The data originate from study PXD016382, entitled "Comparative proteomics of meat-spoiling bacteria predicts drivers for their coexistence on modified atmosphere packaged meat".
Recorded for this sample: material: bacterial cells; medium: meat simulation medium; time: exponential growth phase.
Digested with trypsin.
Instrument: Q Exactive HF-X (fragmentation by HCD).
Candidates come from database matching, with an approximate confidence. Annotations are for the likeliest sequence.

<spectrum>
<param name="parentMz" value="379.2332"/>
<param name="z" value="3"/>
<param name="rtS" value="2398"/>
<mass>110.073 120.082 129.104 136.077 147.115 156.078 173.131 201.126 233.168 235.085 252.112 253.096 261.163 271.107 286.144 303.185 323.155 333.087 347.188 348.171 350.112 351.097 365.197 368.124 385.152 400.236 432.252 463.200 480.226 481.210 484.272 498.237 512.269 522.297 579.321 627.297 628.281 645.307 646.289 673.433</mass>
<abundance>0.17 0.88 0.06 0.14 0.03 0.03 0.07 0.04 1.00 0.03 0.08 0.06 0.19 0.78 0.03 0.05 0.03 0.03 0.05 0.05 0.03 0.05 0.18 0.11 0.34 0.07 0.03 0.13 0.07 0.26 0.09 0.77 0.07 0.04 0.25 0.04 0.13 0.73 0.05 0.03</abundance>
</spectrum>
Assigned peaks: no ion series assigned
Matches: no confident match